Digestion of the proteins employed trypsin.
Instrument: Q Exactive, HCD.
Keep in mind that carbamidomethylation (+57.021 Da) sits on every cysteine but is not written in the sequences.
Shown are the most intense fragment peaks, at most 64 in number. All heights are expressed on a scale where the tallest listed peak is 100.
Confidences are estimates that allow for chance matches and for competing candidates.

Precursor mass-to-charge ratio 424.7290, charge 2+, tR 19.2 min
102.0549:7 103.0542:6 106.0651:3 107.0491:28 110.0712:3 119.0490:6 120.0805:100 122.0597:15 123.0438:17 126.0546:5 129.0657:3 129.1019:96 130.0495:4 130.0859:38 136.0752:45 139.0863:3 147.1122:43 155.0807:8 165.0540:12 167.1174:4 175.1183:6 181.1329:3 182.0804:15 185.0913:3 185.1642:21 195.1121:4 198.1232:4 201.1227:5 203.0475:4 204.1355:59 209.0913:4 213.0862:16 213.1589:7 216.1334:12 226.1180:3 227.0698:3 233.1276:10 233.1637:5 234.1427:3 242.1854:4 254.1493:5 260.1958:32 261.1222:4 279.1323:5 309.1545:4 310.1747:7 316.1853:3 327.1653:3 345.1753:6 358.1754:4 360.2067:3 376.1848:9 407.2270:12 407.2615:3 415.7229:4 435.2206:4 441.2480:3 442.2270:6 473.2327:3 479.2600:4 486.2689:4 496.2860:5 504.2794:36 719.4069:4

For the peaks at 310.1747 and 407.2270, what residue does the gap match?
Gap: 97.0523 | Match: proline (P) | Residue mass: 97.0528

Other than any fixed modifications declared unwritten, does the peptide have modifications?
Yes. On the peptide: acetylation on the N-terminus.

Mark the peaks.
147.1122 y1 | 310.1747 y2 | 407.2270 y3 | 504.2794 y4 | 719.4069 y6 | 360.2067 y6²⁺ | 130.0495 b1 | 345.1753 b3 | 442.2270 b4 | 129.1019 y1-H2O | 130.0859 y1-NH3 | 486.2689 y4-H2O | 327.1653 b3-H2O | 102.0549 a1 | 415.7229 p-H2O²⁺ | 358.1754 int. PPY | 136.0752 imm. Y

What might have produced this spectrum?
[+42.0106]-SSKPPYK
Confidence in the match: very high
Other contenders: none in contention

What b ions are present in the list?
b1, b3 and b4.